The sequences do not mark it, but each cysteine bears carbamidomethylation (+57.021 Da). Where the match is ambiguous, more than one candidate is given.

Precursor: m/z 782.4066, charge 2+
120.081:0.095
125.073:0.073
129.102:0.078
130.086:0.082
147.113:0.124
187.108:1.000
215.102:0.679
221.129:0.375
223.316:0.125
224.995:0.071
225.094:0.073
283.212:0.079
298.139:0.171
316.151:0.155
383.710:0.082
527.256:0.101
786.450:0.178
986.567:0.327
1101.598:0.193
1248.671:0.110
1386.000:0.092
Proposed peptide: DVTFDSLFEHLLK, 99%
Mods: none
Chemical formula: C73H110N16O22
Calculated monoisotopic mass: 1562.7981 Da
Mass error: +0.4 ppm
Cleavages seen: 6 of 12
Protein match: Putative tRNA-splicing endonuclease (endA1, A0A060HLT4)
Protein positions: 87-99
Neutral mass: 1562.799 Da
Order not shown by the fragments: D1-V2, S6-L7, F8-L12
Peak identities: 120.081 [immonium F] | 129.102 [y(1)-H2O] | 130.086 [y(1)-NH3] | 147.113 [y(1)] | 187.108 [a(2)] | 215.102 [b(2)] | 298.139 [b(3)-H2O] | 316.151 [b(3)] | 786.450 [y(6)] | 986.567 [y(8)] | 1101.598 [y(9)] | 1248.671 [y(10)]

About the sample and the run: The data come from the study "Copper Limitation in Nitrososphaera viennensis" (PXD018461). The sample originates from Nitrososphaera viennensis EN76. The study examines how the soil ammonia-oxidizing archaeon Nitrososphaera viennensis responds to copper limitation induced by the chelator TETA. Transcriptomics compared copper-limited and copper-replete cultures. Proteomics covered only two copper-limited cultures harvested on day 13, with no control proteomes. The sample: strain: EN76; material: cells; treatment: copper limitation (TETA chelator); time: 13 days; extract: TRIzol protein extract. Digestion enzyme: trypsin. Analysis was carried out on Q Exactive Plus. Charge deconvolution was applied to those fragments whose charge was readable.